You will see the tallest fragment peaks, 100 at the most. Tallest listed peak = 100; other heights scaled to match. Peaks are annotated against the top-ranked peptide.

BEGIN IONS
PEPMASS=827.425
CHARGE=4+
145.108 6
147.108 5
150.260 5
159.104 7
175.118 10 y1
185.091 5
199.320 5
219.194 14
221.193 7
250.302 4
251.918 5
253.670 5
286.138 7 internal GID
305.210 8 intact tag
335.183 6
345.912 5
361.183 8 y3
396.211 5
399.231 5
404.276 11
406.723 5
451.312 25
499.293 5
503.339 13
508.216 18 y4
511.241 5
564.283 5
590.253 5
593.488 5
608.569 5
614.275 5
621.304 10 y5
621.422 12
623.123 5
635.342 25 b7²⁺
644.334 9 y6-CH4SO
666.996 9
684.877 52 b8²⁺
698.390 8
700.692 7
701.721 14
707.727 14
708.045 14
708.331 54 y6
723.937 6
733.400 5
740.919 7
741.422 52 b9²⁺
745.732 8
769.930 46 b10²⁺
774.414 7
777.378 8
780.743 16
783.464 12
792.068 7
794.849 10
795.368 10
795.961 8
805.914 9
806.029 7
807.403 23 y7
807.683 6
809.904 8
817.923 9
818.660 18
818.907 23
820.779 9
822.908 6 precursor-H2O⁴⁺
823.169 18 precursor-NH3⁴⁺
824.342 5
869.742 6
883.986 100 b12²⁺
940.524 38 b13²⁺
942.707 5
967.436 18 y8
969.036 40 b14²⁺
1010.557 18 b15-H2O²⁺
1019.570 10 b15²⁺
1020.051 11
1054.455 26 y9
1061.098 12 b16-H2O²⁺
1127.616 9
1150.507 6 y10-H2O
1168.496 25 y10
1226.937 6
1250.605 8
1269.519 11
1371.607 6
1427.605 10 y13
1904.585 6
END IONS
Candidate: (+304.21)-SSK(+304.21)DAGDVIGIDLGTTNSC(+57.02)VSIM(+15.99)EGR (near certain, 99%)
Theoretical neutral mass: 3305.6693 Da
Explained intensity: 55%
Bonds covered: 17 of 25
Protein match: Heat shock protein 70 (Hsp70_1, B7FPY8)
Residues: 34-59
Organism: Phaeodactylum tricornutum
Cleavage: one end was not made by the enzyme
Stretches of unproven order: S1-D7, I11-D12, E24-G25

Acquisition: Source species: Phaeodactylum tricornutum. Sample conditions: material: cells. Enzyme: trypsin. MS/MS acquired on LTQ Orbitrap Velos.